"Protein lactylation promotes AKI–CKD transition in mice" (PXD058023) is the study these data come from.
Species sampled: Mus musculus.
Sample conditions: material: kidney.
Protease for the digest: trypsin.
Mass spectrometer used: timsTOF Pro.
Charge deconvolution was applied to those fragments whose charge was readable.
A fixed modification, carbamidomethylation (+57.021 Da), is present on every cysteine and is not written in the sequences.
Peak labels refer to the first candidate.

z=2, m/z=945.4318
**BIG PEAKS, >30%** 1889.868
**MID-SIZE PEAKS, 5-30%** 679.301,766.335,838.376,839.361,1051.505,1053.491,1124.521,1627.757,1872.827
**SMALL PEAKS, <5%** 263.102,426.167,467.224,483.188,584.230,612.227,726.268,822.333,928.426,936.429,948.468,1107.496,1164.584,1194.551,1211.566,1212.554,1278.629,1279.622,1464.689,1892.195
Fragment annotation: 467.224 [y3 +YER] | 679.301 [y5 +PD] | 766.335 [y6 +S] | 1051.505 [y8 +K[hydroxyisobutyryl]A] | 1164.584 [y9 +I] | 1278.629 [y10 +N] | 1464.689 [y12 +GE] | 1627.757 [y13 +Y] | 263.102 [b2 +DF] | 426.167 [b3 +Y] | 483.188 [b4 +G] | 612.227 [b5 +E] | 726.268 [b6 +N] | 839.361 [b7 +I] | 1053.491 [b8 +K[hydroxyisobutyryl]] | 1124.521 [b9 +A] | 1211.566 [b10 +S] | 822.333 [b7-NH3] | 1107.496 [b9-NH3] | 584.230 [a5] | 936.429 [parent-H2O++] | 1279.622 [y10 isotope]
Top hit: DFYGENIK[hydroxyisobutyryl]ASPDYER (0.90)
Molecular formula: C84H120N20O30
Calculated mass: 1888.8479 Da
Neutral mass: 1888.849 Da
Stretches of unproven order: D1-F2, P11-D12, Y13-R15